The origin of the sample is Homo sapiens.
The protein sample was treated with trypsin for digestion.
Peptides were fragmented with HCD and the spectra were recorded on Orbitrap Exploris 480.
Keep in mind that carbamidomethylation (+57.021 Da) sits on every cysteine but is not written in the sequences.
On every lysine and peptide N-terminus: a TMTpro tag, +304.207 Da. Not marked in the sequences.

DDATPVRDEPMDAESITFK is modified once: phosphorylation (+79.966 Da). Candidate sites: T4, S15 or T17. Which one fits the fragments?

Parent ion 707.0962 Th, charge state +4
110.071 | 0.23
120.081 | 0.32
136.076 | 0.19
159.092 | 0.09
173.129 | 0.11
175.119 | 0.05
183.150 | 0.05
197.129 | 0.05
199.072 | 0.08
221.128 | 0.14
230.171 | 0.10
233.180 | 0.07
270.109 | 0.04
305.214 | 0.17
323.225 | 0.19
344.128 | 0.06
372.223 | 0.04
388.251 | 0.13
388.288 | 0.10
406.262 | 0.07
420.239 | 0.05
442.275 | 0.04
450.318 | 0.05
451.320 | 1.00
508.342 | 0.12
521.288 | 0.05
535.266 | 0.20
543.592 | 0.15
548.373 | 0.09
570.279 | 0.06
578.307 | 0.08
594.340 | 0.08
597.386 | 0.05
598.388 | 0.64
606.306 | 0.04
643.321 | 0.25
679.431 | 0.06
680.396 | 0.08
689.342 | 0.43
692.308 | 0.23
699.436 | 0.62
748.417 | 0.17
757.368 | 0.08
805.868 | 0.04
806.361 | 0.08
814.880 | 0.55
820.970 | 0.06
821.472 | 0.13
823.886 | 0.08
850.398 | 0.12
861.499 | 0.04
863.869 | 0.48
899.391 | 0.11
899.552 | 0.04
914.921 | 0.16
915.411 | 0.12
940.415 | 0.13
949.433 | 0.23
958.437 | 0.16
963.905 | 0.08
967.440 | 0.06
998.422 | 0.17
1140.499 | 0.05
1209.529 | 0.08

DDAT[Phospho]PVRDEPMDAESITFK, modified at T4. The ions b9 2+ at 692.308, b12 2+ at 863.869 and b13 2+ at 899.391 fit T4 and not S15. Ion(s) b9 2+ at 692.308, y3 at 699.436 and b12 2+ at 863.869: match for T4, no match for T17.

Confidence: 0.99
Peak assignments: 451.320 -> y1 +K; 598.388 -> y2 +F; 699.436 -> y3 +T; 899.552 -> y5 +SI; 420.239 -> b1 +D; 535.266 -> b2 +D; 606.306 -> b3 +A; 570.279 -> b7 2+; 692.308 -> b9 2+ +DE; 806.361 -> b11 2+ +PM; 863.869 -> b12 2+ +D; 899.391 -> b13 2+ +A; 963.905 -> b14 2+ +E; 689.342 -> b4-H3PO4; 521.288 -> b7-H3PO4 2+; 643.321 -> b9-H3PO4 2+; 757.368 -> b11-H3PO4 2+; 814.880 -> b12-H3PO4 2+; 850.398 -> b13-H3PO4 2+; 914.921 -> b14-H3PO4 2+; 958.437 -> b15-H3PO4 2+; 998.422 -> b15-H2O 2+; 578.307 -> a3; 197.129 -> PV internal; 344.128 -> PMD internal; 120.081 -> imm. F; 305.214 -> whole tag